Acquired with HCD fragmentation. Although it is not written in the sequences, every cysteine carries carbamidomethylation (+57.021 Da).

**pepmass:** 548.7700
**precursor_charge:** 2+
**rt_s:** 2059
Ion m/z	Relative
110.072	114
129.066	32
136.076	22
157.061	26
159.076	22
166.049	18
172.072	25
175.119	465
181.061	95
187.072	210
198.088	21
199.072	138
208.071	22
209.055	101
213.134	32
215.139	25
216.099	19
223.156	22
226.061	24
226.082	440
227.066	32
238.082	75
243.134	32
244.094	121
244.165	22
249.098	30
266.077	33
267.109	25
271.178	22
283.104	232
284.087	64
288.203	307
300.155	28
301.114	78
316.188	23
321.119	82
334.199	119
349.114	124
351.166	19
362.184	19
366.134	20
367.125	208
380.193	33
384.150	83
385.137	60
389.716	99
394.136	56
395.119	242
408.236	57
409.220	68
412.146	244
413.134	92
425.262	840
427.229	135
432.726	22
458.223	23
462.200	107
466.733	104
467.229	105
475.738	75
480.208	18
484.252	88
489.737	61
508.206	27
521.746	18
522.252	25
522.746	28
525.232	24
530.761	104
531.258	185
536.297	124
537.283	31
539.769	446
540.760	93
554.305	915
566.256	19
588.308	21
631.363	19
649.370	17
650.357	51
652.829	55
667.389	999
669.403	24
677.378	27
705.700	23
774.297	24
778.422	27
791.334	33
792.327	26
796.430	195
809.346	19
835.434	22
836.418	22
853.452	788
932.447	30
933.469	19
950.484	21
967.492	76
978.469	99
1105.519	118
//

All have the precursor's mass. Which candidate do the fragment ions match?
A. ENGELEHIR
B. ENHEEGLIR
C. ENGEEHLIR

Option A, ENGELEHIR. b and y ions with a match: 14 for A, 8 for B and 12 for C.

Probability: 90%
Peak labels: 667.389: y5; 554.305: y4; 425.262: y3; 853.452: y7; 175.119: y1; 539.769: prec-H2O 2+; 226.082: b2-H2O; 288.203: y2; 412.146: b4-H2O; 283.104: b3-H2O; 187.072: internal GE; 796.430: y6; 427.229: y7 2+; 536.297: y4-H2O; 244.094: b2; 334.199: y5 2+; 110.072: H immonium; 389.716: y6-H2O 2+; 413.134: b4-NH3; 484.252: y8 2+; 301.114: b3; 967.492: y8; 475.738: y8-NH3 2+; 284.087: b3-NH3; 408.236: y3-NH3; 650.357: y5-NH3; 791.334: b7-H2O; 380.193: internal LEH; 243.134: internal EL; 227.066: b2-NH3; 537.283: y4-NH3; 249.098: internal EH-H2O; 300.155: internal GEL; 778.422: y6-H2O; 267.109: internal EH; 172.072: internal NG; 215.139: internal EL-CO; 525.232: b5-H2O; 159.076: internal GE-CO; 271.178: y2-NH3; 362.184: internal LEH-H2O; 809.346: b7; 216.099: a2